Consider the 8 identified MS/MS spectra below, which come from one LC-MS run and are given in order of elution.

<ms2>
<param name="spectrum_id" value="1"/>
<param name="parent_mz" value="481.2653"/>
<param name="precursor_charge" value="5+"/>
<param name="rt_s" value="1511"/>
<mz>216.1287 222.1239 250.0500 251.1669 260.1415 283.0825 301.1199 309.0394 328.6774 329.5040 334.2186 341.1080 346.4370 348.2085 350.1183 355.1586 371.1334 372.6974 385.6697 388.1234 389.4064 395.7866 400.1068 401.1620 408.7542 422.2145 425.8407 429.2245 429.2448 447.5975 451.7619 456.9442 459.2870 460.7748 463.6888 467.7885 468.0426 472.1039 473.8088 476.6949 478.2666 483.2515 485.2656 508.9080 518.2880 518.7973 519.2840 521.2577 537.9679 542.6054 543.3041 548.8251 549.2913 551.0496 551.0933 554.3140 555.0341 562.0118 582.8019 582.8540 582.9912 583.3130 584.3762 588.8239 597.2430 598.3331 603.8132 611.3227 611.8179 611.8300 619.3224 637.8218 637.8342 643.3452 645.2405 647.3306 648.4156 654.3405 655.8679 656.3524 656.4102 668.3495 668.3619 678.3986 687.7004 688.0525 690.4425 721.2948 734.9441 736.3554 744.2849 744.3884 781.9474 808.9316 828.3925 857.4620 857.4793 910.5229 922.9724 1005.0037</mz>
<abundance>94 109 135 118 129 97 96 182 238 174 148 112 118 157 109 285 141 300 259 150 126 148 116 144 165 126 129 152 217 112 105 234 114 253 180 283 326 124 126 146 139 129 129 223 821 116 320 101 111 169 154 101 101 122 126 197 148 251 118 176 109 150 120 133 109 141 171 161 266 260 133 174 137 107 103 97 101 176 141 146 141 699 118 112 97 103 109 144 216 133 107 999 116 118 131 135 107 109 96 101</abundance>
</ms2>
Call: ALRQRPPTDWNLPLPQEKDK (prob. 90%)
Precursor error: +1.5 ppm
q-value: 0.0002
Annotated peaks:
ion	m/z
y4²⁺	260.1415
internal PQE	355.1586
y6²⁺	372.6974
y7²⁺	429.2448
b8-H2O²⁺	451.7619
b8²⁺	460.7748
b9²⁺	518.2880
y4	519.2840
b10²⁺	611.3227
y5	647.3306
b11²⁺	668.3495
y6	744.3884
y7	857.4793

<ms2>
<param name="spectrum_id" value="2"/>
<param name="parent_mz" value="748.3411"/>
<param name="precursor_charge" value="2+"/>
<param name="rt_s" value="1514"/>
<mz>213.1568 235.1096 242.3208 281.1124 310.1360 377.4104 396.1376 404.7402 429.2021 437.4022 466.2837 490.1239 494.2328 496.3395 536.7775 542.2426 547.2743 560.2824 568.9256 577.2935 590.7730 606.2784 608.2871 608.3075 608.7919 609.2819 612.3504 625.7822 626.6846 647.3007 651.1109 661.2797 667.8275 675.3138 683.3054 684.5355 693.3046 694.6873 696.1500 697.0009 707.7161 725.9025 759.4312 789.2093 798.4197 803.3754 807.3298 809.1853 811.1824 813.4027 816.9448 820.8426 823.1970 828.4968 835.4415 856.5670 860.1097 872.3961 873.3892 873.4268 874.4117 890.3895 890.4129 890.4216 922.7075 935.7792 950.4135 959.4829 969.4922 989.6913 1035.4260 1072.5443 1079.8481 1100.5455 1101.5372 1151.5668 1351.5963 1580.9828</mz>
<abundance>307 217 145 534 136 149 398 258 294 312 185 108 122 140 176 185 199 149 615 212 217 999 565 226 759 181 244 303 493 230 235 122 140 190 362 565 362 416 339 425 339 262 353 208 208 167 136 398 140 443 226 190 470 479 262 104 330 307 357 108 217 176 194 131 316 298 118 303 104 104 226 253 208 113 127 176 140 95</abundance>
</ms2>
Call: LM(+15.99)REEGASPLDFD (prob. 99%)
Precursor error: +1.1 ppm
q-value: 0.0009
Annotated peaks:
ion	m/z
y2	281.1124
y3	396.1376
b9²⁺	494.2328
y5	606.2784
b11²⁺	608.2871
b11²⁺+i	608.7919
y11-H2O²⁺	609.2819
b5	675.3138
y6	693.3046
b7	803.3754
b8-H2O	872.3961
b8-NH3	873.3892
b8	890.4129
y9	950.4135
a10	1072.5443
b10	1100.5455
b11-CH4SO	1151.5668

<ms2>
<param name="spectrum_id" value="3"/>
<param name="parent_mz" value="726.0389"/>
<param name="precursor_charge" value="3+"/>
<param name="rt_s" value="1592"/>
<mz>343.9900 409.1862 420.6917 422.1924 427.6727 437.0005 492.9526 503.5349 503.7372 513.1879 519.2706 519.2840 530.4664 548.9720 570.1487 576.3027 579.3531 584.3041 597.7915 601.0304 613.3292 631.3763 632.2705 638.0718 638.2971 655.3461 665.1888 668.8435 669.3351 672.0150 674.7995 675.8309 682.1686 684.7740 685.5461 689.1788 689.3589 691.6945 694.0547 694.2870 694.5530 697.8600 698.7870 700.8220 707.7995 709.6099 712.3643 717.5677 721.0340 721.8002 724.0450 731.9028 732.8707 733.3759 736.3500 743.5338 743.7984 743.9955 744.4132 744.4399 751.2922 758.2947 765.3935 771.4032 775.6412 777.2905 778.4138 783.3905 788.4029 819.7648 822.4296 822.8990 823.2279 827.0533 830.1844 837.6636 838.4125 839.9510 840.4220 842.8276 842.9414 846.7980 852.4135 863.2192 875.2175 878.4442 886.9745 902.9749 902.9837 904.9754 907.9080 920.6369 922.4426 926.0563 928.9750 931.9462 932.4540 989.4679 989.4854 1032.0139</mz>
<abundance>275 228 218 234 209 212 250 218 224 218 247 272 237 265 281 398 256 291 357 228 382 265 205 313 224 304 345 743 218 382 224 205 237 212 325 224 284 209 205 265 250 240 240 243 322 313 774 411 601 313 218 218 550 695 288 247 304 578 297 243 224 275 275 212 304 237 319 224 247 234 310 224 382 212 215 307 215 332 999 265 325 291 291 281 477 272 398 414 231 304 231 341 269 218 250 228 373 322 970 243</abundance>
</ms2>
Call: AKNFGPKGFGFGQGAGALVHSE (prob. 90%)
Precursor error: +4.0 ppm
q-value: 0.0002
Annotated peaks:
ion	m/z
b11²⁺	576.3027
y5	584.3041
y6	655.3461
b13²⁺	668.8435
y7	712.3643
b15²⁺	732.8707
b15²⁺+i	733.3759
y8-H2O	765.3935
y8	783.3905
y9	840.4220
b19²⁺	902.9749
y19²⁺	931.9462
y19²⁺+i	932.4540

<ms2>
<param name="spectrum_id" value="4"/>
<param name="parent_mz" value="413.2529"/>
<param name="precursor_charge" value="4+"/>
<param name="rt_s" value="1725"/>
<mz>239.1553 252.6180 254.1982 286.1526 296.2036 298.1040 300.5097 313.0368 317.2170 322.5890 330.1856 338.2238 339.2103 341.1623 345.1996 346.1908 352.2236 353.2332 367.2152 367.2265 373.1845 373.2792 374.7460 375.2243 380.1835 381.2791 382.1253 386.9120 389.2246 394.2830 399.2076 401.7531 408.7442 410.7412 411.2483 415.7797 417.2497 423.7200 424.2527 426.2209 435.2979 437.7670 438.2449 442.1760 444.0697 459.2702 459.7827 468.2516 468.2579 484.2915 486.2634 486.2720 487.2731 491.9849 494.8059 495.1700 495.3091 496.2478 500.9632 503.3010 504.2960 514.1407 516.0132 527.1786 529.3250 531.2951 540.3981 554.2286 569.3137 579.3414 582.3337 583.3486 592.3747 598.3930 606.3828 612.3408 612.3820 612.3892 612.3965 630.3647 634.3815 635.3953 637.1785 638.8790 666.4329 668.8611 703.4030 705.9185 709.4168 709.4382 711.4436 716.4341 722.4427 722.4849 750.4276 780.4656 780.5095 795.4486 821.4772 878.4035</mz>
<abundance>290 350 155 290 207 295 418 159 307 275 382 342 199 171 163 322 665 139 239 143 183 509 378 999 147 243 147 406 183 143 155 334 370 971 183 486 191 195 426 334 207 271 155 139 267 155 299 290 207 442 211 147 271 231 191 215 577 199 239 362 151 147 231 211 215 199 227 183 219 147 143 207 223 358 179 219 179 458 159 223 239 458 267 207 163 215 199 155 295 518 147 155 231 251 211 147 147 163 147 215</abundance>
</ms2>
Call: AHKLRVDPVNFKLL (prob. 90%)
Precursor error: +2.9 ppm
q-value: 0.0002
Annotated peaks:
ion	m/z
b6²⁺	353.2332
y3	373.2792
precursor-H2O⁴⁺	408.7442
b7²⁺	410.7412
b8²⁺	459.2702
b5	606.3828
b11-H2O²⁺	630.3647
y5	634.3815
b12²⁺	703.4030
y6-NH3	716.4341

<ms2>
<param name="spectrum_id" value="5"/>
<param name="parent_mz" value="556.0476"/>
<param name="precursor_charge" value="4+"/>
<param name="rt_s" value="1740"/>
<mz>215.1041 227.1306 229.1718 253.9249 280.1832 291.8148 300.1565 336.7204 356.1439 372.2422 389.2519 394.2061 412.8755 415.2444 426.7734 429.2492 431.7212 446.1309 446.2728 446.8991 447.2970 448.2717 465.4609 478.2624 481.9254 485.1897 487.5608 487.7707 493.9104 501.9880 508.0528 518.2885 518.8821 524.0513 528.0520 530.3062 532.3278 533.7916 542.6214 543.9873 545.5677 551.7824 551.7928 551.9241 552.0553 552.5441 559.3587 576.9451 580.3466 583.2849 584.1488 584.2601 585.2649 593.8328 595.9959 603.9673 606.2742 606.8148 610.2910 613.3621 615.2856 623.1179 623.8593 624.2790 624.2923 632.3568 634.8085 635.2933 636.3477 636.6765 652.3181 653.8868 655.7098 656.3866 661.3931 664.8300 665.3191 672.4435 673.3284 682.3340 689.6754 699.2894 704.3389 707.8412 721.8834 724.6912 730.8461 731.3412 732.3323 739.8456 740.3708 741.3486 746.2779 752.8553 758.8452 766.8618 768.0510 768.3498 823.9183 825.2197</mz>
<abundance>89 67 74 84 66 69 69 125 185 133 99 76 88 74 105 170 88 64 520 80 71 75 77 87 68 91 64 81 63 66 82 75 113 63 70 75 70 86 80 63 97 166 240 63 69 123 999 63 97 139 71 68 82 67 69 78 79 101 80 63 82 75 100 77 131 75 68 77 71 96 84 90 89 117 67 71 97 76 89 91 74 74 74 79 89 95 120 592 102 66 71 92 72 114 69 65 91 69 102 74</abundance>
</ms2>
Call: QWHSLKPEEEVDALLGKNK (prob. 90%)
Precursor error: +3.3 ppm
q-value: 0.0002
Annotated peaks:
ion	m/z
y5²⁺	280.1832
internal DAL	300.1565
y6²⁺	336.7204
internal PEE	356.1439
y7²⁺	372.2422
y3	389.2519
y4-NH3	429.2492
y4	446.2728
internal PEEE	485.1897
precursor-NH3⁴⁺	551.7928
y5	559.3587
internal PEEEV	584.2601
b10-NH3²⁺	624.2923
b5-NH3	635.2933
y17³⁺	636.3477
y17³⁺+i	636.6765
b5	652.3181
y6	672.4435
b11-H2O²⁺	673.3284
b11²⁺	682.3340
b12-H2O²⁺	730.8461
b12-NH3²⁺	731.3412
b12²⁺	739.8456
b13-NH3²⁺	766.8618

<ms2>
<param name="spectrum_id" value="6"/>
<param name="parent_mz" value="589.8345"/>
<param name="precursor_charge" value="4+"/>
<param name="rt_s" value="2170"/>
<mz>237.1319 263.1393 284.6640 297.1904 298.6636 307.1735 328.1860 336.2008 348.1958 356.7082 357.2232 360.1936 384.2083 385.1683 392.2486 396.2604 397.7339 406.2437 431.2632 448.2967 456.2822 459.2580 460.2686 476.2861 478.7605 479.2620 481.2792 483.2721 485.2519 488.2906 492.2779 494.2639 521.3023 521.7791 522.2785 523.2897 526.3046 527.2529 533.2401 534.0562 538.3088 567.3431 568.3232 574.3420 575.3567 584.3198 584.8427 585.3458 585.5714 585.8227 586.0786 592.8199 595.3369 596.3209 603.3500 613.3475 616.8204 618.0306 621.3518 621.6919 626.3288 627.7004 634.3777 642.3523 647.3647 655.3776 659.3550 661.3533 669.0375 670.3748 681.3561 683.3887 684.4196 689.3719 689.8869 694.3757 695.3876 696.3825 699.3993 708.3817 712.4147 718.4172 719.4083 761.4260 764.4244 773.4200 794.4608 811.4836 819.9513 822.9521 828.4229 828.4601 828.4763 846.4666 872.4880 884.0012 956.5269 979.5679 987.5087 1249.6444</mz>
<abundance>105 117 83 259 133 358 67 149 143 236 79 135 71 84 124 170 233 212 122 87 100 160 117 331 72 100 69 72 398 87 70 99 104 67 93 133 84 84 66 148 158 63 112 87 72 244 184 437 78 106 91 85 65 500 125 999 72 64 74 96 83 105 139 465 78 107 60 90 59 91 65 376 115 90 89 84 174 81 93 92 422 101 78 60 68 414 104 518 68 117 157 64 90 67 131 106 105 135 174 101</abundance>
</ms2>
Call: KTFVHVVPAKPEGTFKLVDML (prob. 90%)
Precursor error: +2.7 ppm
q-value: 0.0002
Annotated peaks:
ion	m/z
internal VH	237.1319
y2	263.1393
internal PAK	297.1904
b5-NH3²⁺	298.6636
b5²⁺	307.1735
internal LVD	328.1860
internal VHV	336.2008
b6-NH3²⁺	348.1958
b6²⁺	356.7082
b3-NH3	360.1936
internal PEGT	385.1683
internal VPAK	396.2604
b7-NH3²⁺	397.7339
b7²⁺	406.2437
internal KLVD	456.2822
b4-NH3	459.2580
b4	476.2861
b9-H2O²⁺	481.2792
internal FVHV	483.2721
internal TFVH	485.2519
internal PAKPE	523.2897
a5	585.3458
precursor-NH3⁴⁺	585.5714
precursor-NH3⁴⁺+i	585.8227
precursor-NH3⁴⁺+2i	586.0786
b5-H2O	595.3369
b5-NH3	596.3209
b5	613.3475
y11-NH3²⁺	616.8204
a6	684.4196
y12²⁺	689.3719
b6-NH3	695.3876
b6	712.4147
y6	718.4172
y14-H2O²⁺	764.4244
y14²⁺	773.4200
b7-NH3	794.4608
b7	811.4836
b15²⁺	819.9513
y15²⁺	822.9521
y16²⁺	872.4880
b16²⁺	884.0012
b9	979.5679
y11	1249.6444

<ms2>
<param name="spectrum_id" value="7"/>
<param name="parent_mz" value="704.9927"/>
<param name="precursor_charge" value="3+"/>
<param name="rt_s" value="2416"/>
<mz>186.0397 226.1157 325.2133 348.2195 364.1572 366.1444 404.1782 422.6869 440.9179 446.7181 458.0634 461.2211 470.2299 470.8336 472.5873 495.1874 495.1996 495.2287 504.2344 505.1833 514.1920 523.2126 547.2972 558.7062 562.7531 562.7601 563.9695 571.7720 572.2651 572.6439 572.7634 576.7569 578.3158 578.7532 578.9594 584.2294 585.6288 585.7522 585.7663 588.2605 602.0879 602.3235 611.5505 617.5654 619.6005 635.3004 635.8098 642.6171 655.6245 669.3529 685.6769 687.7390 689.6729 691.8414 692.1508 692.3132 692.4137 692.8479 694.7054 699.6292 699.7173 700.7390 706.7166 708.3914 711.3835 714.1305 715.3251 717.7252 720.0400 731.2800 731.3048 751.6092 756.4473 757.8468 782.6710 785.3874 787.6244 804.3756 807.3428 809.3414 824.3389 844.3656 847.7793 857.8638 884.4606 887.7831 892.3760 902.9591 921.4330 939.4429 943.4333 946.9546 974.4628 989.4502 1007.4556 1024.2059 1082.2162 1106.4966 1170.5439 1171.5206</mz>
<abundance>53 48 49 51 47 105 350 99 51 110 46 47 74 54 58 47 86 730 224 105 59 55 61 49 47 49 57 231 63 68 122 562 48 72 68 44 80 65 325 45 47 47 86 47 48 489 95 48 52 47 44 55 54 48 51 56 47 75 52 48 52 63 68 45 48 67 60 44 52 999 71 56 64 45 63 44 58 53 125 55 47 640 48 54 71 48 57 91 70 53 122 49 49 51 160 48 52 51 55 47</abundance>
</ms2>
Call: RHPWDDISYVLPEHMSM (prob. 90%)
Precursor error: +0.3 ppm
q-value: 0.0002
Annotated peaks:
ion	m/z
internal PEH	364.1572
y6²⁺	366.1444
b6²⁺	404.1782
y7²⁺	422.6869
internal PEHM	495.1996
b8-H2O²⁺	495.2287
b8²⁺	504.2344
y4	505.1833
internal PWDD	514.1920
b9-H2O²⁺	576.7569
b9²⁺	585.7663
y10-H2O²⁺	588.2605
b10²⁺	635.3004
b11²⁺	691.8414
b5	692.3132
y6	731.2800
b6	807.3428
y7	844.3656
y8	943.4333
b8-H2O	989.4502
b8	1007.4556
y9	1106.4966

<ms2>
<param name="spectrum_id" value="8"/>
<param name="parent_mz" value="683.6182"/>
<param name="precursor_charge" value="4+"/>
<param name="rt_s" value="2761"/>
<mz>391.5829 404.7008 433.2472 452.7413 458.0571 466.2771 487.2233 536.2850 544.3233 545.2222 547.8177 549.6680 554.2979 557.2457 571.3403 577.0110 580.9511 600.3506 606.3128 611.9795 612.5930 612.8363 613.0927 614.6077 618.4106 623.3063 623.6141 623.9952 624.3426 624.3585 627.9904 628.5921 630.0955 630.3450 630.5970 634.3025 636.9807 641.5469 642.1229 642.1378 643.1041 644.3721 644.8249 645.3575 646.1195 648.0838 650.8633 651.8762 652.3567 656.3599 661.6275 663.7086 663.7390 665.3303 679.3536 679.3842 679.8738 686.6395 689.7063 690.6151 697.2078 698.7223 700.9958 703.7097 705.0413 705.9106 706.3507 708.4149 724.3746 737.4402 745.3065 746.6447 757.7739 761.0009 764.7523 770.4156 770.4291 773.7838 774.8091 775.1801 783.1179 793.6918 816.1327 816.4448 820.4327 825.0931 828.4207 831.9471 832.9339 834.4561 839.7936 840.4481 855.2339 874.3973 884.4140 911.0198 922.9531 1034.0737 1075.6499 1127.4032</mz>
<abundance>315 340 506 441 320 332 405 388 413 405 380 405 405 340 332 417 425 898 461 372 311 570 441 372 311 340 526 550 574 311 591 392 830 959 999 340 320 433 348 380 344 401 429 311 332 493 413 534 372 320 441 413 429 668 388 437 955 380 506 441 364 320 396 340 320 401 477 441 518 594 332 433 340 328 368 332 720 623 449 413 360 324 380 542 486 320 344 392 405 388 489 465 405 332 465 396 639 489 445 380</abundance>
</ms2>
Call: DVAHEILNEAYRKVLDQLSARKY (prob. 90%)
Precursor error: -0.6 ppm
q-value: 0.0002
Annotated peaks:
ion	m/z
y7²⁺	433.2472
y3	466.2771
y5	624.3426
y21⁴⁺	630.0955
y21⁴⁺+i	630.3450
y21⁴⁺+2i	630.5970
y11-H2O²⁺	651.8762
b6	665.3303
precursor-NH3⁴⁺	679.3536
y17³⁺	689.7063
b12²⁺	706.3507
y6	737.4402
y19³⁺	770.4291
y21³⁺	839.7936
y17²⁺	1034.0737

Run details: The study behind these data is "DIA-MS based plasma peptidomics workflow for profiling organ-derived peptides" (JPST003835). Biological source: Mus musculus. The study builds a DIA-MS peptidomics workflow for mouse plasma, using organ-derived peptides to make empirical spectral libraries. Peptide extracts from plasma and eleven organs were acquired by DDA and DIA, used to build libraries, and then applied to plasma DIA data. Conditions of this sample: material: cerebellum; extract: endogenous peptide extract. No enzymatic digestion preceded the measurement of these peptides. Analysis was carried out on timsTOF HT.